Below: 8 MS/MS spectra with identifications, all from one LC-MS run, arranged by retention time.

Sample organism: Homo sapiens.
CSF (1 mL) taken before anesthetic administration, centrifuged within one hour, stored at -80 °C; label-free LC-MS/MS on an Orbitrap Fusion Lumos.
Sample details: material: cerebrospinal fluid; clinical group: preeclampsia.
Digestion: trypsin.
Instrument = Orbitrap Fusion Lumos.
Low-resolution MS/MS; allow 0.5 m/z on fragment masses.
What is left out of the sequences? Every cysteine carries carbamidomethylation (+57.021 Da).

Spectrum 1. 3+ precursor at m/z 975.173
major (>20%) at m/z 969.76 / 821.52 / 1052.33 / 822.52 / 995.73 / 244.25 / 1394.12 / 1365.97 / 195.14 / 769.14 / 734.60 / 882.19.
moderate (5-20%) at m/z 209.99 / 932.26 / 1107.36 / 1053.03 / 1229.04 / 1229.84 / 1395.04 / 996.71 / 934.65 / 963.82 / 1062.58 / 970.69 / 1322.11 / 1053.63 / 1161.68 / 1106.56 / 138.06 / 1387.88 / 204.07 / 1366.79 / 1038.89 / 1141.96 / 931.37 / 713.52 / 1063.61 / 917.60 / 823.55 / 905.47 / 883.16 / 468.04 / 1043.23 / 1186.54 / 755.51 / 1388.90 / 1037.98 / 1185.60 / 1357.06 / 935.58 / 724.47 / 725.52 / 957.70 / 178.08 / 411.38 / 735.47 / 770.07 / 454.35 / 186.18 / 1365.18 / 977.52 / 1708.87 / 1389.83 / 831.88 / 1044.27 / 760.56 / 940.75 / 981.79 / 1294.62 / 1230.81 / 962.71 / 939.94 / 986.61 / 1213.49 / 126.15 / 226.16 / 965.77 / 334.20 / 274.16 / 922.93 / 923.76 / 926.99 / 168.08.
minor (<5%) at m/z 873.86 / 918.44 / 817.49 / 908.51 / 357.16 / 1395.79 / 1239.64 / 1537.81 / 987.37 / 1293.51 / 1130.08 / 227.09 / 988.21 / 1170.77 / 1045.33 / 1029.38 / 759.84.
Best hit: HGSGESSAPLRVETQPEVQLPGPAPNLR, probability 99%
Marked peaks:
y6²⁺ 334.20
y7 724.47
y8 821.52
y8²⁺ 411.38
y9 934.65
y10 1062.58
y11 1161.68
y13 1387.88
y20²⁺ 1106.56
y21²⁺ 1141.96
y23²⁺ 1229.04
y24²⁺ 1293.51
y25²⁺ 1322.11
y26²⁺ 1365.18
y27²⁺ 1394.12
b2 195.14
b8 713.52
b8²⁺ 357.16
b15²⁺ 769.14
b16²⁺ 817.49
b17²⁺ 882.19
b18²⁺ 931.37
b19²⁺ 995.73
b20²⁺ 1052.33
b10-H2O 905.47
b19-H2O²⁺ 986.61
b20-H2O²⁺ 1043.23
y9²⁺ or b5 468.04
y9-NH3 or b27³⁺ 917.60
y8 13C 822.52
y9 13C 935.58
y10 13C 1063.61
y13 13C 1388.90

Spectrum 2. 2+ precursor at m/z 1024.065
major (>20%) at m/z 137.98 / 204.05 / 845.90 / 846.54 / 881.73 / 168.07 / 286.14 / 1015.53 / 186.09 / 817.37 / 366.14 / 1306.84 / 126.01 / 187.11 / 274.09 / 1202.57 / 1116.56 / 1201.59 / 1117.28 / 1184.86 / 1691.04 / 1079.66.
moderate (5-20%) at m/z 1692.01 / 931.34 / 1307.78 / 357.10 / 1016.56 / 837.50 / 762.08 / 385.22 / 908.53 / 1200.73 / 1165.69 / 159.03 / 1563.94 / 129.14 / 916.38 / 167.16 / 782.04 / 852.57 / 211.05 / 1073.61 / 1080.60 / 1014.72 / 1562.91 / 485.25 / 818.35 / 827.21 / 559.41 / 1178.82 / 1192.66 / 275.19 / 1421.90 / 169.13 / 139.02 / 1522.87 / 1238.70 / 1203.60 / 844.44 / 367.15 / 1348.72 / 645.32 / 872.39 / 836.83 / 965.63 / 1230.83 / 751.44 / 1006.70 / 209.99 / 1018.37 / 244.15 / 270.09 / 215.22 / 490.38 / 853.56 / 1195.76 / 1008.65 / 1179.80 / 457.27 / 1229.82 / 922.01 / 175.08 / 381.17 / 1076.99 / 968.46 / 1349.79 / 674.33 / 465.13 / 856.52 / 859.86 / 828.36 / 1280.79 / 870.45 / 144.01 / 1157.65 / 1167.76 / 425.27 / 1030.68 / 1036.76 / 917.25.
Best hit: SVVAPATDGGLNLTSTFLRK, probability 99%
Marked peaks:
y6 751.44
y7 852.57
y8 965.63
y9 1079.66
y10 1192.66
y12 1306.84
y13 1421.90
y14 1522.87
y14²⁺ 762.08
y16 1691.04
y16²⁺ 845.90
y17²⁺ 881.73
y18²⁺ 931.34
b3 286.14
b4 357.10
b11 968.46
b13 1195.76
y1-H2O 129.14
y18-H2O²⁺ 922.01
b10-H2O 837.50
a2 159.03
a13 1167.76
y7 13C 853.56
y9 13C 1080.60
y12 13C 1307.78
y16 13C 1692.01

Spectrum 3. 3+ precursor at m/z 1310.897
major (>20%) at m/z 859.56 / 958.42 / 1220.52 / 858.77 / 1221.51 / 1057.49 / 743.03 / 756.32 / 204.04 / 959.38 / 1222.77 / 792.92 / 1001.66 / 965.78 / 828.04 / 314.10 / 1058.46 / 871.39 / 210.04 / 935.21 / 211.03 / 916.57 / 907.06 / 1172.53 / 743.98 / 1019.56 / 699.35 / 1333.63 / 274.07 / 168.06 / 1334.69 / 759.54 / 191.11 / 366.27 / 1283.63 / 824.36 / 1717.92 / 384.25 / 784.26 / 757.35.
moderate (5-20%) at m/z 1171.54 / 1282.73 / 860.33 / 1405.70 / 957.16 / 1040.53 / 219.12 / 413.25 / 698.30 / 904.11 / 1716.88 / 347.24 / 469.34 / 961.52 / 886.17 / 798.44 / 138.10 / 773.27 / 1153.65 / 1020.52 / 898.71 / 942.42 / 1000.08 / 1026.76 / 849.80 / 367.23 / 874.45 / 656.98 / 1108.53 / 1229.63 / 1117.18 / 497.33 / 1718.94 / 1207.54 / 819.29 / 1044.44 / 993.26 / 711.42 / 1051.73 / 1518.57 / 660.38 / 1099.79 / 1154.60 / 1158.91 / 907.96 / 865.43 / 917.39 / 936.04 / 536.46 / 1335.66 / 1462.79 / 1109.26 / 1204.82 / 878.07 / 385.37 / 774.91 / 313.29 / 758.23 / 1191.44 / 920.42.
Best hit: SMQPGSDQNHFCQPTDVAVDPGTGAIYVSDGYCNSR, probability 90%
Marked peaks:
y5 699.35
y6 756.32
y7 871.39
y8 958.42
y9 1057.49
y10 1220.52
y11 1333.63
y16 1716.88
y19²⁺ 1001.66
y23²⁺ 1207.54
b2 219.12
b3 347.24
b11 1229.63
b13²⁺ 759.54
a2 191.11
b15²⁺ or y16²⁺ 858.77
y18²⁺ or b17²⁺ 965.78
y6 13C 757.35
y8 13C 959.38
y9 13C 1058.46
y10 13C 1221.51
y11 13C 1334.69
y16 13C 1717.92

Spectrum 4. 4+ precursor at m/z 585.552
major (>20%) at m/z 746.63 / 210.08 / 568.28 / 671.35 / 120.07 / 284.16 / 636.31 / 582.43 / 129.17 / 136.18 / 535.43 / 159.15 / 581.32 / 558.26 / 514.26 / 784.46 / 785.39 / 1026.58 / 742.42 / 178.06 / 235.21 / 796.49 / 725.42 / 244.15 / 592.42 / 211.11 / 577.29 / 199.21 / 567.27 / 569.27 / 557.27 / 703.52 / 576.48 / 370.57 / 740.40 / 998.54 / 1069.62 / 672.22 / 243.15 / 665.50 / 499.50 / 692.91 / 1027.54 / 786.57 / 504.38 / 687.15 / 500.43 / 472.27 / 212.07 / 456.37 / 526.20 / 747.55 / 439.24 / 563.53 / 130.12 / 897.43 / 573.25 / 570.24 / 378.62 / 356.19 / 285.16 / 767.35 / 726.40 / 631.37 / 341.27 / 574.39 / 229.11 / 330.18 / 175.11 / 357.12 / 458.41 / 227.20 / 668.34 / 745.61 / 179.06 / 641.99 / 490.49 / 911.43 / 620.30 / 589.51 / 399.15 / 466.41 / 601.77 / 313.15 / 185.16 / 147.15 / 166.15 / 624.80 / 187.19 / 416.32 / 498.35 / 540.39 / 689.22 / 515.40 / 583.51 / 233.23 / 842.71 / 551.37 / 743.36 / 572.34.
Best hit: EATSHYIIELLASDAGSPSLHK, probability 99%
Marked peaks:
y1 147.15
y2 284.16
y5 581.32
y6 668.34
y7 725.42
y8 796.49
y9 911.43
y9²⁺ 456.37
y10 998.54
y11 1069.62
y11²⁺ 535.43
b5 526.20
b6 689.22
b8²⁺ 458.41
b11²⁺ 636.31
b12²⁺ 671.35
b8-H2O 897.43
imm Y 136.18
y7 13C 726.40

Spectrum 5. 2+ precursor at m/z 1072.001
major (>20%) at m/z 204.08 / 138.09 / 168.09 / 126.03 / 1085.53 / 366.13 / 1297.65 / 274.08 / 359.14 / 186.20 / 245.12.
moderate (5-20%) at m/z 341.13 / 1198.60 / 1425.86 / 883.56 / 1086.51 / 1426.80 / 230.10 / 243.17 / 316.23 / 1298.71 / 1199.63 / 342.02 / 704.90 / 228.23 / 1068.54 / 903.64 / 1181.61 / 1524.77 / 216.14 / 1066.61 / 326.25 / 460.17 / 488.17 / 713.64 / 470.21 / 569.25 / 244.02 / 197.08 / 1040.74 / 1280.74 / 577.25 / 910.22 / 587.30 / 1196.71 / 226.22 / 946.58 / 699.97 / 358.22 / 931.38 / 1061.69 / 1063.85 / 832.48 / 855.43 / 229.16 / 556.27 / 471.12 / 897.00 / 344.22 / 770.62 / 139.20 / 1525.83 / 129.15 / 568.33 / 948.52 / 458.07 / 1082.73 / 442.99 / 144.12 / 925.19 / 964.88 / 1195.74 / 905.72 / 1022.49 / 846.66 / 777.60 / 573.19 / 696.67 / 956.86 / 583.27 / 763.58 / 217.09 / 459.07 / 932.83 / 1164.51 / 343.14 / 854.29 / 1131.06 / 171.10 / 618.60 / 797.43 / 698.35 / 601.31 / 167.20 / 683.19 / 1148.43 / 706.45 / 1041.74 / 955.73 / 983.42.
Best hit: NTQNDFEVHIVQVENDEI, probability 99%
Marked peaks:
y7 846.66
y10 1195.74
b2 216.14
b3 344.22
b4 458.07
b5 573.19
b8 948.52
b9 1085.53
b10 1198.60
b11 1297.65
b12 1425.86
b12²⁺ 713.64
b13 1524.77
y2-H2O 243.17
y3-H2O 358.22
y5-H2O 601.31
b3-H2O 326.25
b5-NH3 556.27
b7-NH3 832.48
b8-NH3 931.38
b9-NH3 1068.54
b10-NH3 1181.61
b11-NH3 1280.74
a3 316.23
precursor-NH3²⁺ 1063.85
b9 13C 1086.51
b10 13C 1199.63
b11 13C 1298.71
b12 13C 1426.80
b13 13C 1525.83

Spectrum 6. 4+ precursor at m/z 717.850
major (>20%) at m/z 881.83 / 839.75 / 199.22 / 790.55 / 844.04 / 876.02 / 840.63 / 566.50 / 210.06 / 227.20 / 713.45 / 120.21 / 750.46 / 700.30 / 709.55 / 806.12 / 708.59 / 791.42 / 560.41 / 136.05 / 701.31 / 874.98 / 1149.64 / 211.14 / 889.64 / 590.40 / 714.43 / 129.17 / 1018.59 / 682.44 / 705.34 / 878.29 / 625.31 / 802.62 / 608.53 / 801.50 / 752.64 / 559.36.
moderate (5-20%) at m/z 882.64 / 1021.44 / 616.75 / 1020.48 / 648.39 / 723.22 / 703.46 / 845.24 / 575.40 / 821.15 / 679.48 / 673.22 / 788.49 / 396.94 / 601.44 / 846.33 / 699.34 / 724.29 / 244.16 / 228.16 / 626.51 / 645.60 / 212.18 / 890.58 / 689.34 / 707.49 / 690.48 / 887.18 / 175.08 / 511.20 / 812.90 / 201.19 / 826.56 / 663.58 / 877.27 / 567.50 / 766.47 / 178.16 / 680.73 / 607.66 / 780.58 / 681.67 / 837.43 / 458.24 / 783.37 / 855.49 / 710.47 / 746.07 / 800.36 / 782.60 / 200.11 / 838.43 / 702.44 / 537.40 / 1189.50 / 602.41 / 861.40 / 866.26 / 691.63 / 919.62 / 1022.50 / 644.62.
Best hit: LILNYSPRDEEEEMMEVSLDATKR, probability 95%
Marked peaks:
y1 175.08
y5 590.40
y6 703.46
y7 790.55
y8 889.64
y9 1018.59
y10 1149.64
y12²⁺ 705.34
y21³⁺ 844.04
y22³⁺ 881.83
b2 227.20
b7 801.50
b10²⁺ 601.44
a2 199.22
precursor-H2O⁴⁺ 713.45
imm Y 136.05
y7 13C 791.42
y8 13C 890.58

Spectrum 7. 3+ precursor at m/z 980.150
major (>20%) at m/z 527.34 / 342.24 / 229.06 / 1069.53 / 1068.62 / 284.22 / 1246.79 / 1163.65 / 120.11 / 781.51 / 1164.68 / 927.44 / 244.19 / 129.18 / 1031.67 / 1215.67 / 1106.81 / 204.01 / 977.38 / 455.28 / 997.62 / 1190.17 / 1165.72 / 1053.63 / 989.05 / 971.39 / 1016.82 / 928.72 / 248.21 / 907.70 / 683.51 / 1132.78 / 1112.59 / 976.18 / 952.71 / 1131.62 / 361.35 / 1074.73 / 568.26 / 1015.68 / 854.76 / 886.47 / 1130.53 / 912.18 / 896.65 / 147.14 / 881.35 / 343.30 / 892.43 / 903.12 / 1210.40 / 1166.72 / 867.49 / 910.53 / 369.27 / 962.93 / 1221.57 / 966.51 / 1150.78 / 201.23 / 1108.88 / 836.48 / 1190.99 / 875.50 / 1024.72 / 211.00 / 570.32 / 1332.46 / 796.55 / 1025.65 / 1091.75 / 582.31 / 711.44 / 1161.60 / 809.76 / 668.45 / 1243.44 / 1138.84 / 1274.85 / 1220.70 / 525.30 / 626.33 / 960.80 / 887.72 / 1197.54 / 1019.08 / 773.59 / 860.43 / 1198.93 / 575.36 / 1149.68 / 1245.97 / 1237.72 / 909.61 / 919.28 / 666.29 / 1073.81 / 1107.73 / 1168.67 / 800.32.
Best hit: NNIILNNLDLEDINDFGDDGSLYITK, probability 99%
Marked peaks:
y1 147.14
y2 248.21
y3 361.35
y7 781.51
y8 896.65
y10 1068.62
y11 1215.67
y18²⁺ 1015.68
b2 229.06
b3 342.24
b4 455.28
b7 796.55
b8 909.61
y1-H2O 129.18
a2 201.23
imm F 120.11

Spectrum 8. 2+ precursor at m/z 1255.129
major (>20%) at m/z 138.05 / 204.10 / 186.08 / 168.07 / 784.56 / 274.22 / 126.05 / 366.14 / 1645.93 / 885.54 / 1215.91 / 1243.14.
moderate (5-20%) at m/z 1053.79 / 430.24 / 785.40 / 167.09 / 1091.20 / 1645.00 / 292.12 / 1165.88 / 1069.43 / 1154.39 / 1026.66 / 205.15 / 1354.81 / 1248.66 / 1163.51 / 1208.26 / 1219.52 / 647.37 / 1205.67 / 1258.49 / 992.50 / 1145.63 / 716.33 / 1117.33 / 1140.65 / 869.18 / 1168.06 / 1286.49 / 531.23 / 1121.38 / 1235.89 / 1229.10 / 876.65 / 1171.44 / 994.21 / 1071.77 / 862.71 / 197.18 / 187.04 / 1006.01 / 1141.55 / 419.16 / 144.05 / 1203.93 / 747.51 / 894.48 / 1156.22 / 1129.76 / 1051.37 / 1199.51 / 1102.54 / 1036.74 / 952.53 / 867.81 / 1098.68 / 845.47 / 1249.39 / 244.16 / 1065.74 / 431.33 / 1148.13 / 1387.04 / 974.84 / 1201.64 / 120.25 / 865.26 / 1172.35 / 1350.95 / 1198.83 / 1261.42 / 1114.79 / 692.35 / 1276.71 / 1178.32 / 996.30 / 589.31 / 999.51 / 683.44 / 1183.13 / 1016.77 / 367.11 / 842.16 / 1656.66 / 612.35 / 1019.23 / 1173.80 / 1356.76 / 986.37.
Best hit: MLYDDAGVPISAMFITPGVTPWK, probability 90%
Marked peaks:
y3 430.24
y4 531.23
y7 784.56
y8 885.54
y10 1145.63
y11 1276.71
y15 1645.00
y19²⁺ 994.21
b8 865.26
imm F 120.25
y7 13C 785.40